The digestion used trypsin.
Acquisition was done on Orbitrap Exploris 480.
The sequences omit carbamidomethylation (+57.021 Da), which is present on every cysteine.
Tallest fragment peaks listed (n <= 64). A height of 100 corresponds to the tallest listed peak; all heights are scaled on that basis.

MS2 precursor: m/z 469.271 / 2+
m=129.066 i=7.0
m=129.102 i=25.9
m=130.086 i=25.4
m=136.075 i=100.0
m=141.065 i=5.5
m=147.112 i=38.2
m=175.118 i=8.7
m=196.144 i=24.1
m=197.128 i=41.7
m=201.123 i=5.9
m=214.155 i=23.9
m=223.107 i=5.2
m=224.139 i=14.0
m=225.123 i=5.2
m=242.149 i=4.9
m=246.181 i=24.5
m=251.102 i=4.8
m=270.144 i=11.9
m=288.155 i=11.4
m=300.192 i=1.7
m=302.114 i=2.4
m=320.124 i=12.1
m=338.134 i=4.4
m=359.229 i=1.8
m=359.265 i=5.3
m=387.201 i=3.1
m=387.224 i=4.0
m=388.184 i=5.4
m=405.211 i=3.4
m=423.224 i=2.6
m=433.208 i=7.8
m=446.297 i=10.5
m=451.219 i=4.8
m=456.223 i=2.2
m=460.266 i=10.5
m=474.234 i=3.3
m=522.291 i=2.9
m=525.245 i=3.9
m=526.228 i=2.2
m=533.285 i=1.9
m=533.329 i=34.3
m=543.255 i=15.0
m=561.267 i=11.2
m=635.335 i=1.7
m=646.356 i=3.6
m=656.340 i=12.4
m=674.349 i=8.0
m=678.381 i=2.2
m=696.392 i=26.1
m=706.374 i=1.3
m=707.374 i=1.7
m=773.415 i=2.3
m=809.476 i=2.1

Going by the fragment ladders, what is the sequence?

In neutral form, the 2+ precursor at m/z 469.271 has a mass of 936.527 Da.

Start at 19.018 (water plus a proton) and follow the y series from the C-terminus:
y1 147.112: +128.094 = K
y2 246.181: +99.069 = V
y3 359.265: +113.084 = L/I
y4 446.297: +87.032 = S
y5 533.329: +87.032 = S
y6 696.392: +163.063 = Y
y7 809.476: +113.084 = L/I
The gap from the last y ion to the whole peptide (MH+) is 128.06, which corresponds to Q

b ladder, read from the N-terminal end, beginning with a proton (1.007):
b2 242.149: +241.142 = a gap, perhaps L/I + Q
b3 405.211: +163.062 = Y

The peptide QLYSSLVK is the match, with a theoretical mass of 936.528 Da. Note that the steps do not separate L from I.

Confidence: secure, 99%
Fragment ions: 136.075: Imm-Y; 147.112: y1; 533.329: y5; 696.392: y6; 129.102: y1-H2O; 130.086: y1-NH3; 246.181: y2; 214.155: a2; 224.139: b2-H2O; 320.124: int YSS-H2O; 270.144: int SSL-H2O; 288.155: int SSL; 561.267: b5-H2O; 446.297: y4; 460.266: p-H2O(2+); 674.349: b6-H2O; 201.123: int SL; 388.184: b3-NH3; 359.265: y3; 225.123: b2-NH3; 223.107: int YS-CO; 242.149: b2; 451.219: int LYSS; 251.102: int YS; 338.134: int YSS; 387.224: int SSLV; 405.211: b3; 474.234: b4-H2O; 387.201: b3-H2O; 773.415: b7-H2O; 678.381: y6-H2O; 809.476: y7; 300.192: int SLV